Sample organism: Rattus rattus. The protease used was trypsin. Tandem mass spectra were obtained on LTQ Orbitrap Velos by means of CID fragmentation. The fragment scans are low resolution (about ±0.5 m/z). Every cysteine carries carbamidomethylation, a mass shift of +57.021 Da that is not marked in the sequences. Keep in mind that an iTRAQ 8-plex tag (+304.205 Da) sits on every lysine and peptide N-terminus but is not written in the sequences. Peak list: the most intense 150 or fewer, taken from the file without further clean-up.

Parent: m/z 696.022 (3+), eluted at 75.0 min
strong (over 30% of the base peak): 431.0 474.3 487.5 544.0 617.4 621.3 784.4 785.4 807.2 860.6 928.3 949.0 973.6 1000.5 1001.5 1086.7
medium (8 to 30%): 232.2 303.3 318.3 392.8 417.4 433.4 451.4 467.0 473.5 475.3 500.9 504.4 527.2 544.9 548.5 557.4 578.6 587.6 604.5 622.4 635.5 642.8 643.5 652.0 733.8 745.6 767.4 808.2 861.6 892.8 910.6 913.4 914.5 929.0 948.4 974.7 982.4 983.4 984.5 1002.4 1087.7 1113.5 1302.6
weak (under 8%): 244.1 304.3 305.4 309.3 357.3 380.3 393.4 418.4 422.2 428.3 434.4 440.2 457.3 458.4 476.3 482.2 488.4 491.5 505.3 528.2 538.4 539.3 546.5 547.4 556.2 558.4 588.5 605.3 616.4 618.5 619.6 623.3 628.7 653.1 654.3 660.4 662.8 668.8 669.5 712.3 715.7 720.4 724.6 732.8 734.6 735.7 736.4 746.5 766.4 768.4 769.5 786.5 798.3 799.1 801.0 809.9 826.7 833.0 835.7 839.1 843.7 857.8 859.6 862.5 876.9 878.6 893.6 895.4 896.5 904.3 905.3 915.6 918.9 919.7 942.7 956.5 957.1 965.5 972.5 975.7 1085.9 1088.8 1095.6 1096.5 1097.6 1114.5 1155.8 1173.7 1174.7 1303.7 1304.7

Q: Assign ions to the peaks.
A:
y2+ +GR: 232.2
y3+ +A: 303.3
y4+ +N: 417.4
y5+ +G: 474.3
y6+ +M[Oxidation]: 621.3
y7+ +Y: 784.4
y7++: 392.8
y8+ +E: 913.4
y9+ +S: 1000.5
y9++: 500.9
y10+ +L: 1113.5
y10++: 557.4
b1+ +Q: 433.4
b2+ +A: 504.4
b3+ +L: 617.4
b4+ +Q: 745.6
b5+ +D: 860.6
b5++: 431.0
b6+ +L: 973.6
b7+ +L: 1086.7
b7++: 544.0
b8+ +S: 1173.7
b8++: 587.6
b9++ +E: 652.0
b10++ +Y: 733.8
b11++ +M[Oxidation]: 807.2
b13++ +GN: 892.8
b14++ +A: 928.3
y7-H2O+: 766.4
y7-NH3+: 767.4
y9-NH3+: 983.4
y10-H2O++: 548.5
b8-H2O++: 578.6
y4+ M+1: 418.4
b1+ M+1: 434.4
y5+ M+1: 475.3
b2+ M+1: 505.3
b3+ M+1: 618.5
y6+ M+1: 622.4
b4+ M+1: 746.5
y7-NH3+ M+1: 768.4
y7+ M+1: 785.4
b5+ M+1: 861.6
y8+ M+1: 914.5
b6+ M+1: 974.7
y9-NH3+ M+1: 984.5
y9+ M+1: 1001.5
b7+ M+1: 1087.7
y10+ M+1: 1114.5

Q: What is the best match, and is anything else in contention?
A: QALQDLLSEYM[Oxidation]GNAGR
Probability: 99%

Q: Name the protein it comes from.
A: Catenin alpha-1 (Ctnna1, Q5U302, Rattus norvegicus), residues 358 to 373.

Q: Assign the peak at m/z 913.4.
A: Identity of m/z 913.4: y8+ - the last 8 residues (EYMGNAGR), charge 1+.

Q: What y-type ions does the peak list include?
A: y2, y3, y4, y5, y6, y7, y8, y9 and y10.